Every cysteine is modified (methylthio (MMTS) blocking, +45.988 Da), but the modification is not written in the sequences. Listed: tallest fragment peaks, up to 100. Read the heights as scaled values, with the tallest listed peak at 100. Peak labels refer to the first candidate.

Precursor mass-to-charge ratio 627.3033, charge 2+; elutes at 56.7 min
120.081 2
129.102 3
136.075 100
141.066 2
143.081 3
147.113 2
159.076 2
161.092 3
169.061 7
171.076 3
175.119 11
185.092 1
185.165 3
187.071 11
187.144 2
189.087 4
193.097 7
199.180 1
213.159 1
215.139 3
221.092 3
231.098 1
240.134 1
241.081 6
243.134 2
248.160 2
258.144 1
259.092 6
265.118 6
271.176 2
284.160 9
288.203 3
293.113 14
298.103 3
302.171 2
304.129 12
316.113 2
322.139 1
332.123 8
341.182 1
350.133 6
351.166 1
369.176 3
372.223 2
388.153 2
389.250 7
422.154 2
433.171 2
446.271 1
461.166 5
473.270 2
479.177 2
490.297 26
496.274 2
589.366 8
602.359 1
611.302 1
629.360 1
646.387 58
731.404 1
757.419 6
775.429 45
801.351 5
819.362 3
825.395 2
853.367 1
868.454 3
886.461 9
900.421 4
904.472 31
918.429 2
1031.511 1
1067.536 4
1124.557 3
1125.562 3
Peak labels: 175.119: y1 +R, 288.203: y2 +L, 389.250: y3 +T, 490.297: y4 +T, 589.366: y5 +V, 646.387: y6 +G, 775.429: y7 +E, 904.472: y8 +E, 1067.536: y9 +Y, 1124.557: y10 +G, 187.071: b2 +EG, 350.133: b3 +Y, 479.177: b4 +E, 271.176: y2-17, 372.223: y3-17, 473.270: y4-17, 629.360: y6-17, 757.419: y7-18, 886.461: y8-18, 169.061: b2-18, 332.123: b3-18, 461.166: b4-18, 159.076: a2, 322.139: a3, 187.144: int TL-28, 193.097: int GY-28, 215.139: int TL, 221.092: int GY, 231.098: int EE-28, 240.134: int GVT-18, 241.081: int EE-18, 258.144: int GVT, 259.092: int EE, 265.118: int YE-28, 284.160: int VTT-18, 293.113: int YE, 298.103: int EEG-18, 302.171: int VTT, 316.113: int EEG, 422.154: int YEE, 136.075: immonium Y, 1125.562: y10 isotope
Best hit: EGYEEGVTTLR [firm, 99%]
Molecular formula: C53H84N14O21
Mass error: -1.2 ppm
Share of listed intensity explained: 84%
Bonds covered: 10 of 10
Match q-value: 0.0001
From protein: Putative rRNA methyltransferase (AXG93_1774s1070, A0A176W1Q6)
Residues: 268-278
Protein's organism: Marchantia polymorpha
Precursor neutral mass: 1252.592 Da

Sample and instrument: This sample is of Marchantia polymorpha origin. The sample was digested using trypsin. Fragmentation was carried out by HCD, with Orbitrap Exploris 480 as the instrument.